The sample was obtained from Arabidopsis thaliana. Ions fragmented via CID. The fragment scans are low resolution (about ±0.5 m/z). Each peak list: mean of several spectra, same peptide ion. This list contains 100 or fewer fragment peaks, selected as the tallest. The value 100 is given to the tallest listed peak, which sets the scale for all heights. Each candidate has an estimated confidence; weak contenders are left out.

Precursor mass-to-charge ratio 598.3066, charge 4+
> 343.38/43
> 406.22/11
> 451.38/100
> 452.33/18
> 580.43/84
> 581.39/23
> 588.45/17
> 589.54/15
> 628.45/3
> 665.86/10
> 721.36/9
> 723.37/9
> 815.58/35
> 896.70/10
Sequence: [+304.2054]-EGPPVFEQ[+0.9840]PEMTYEK[+304.2054] (probable)
PTMs: an iTRAQ 8-plex tag on the N-terminus, deamidation on Q8 and an iTRAQ 8-plex tag on K15
Cleavages seen: 5 of 14
Organism: Arabidopsis thaliana
Order taken from the database: E1-P3, V5-E7, Q8-Y13
Assigned peaks:
mz,ion
343.38,b4^2
406.22,a1
451.38,y1
452.33,y1 13C
580.43,y2
581.39,y2 13C
588.45,b3
665.86,y8^2
721.36,y9-H2O^2
815.58,b12-H2O^2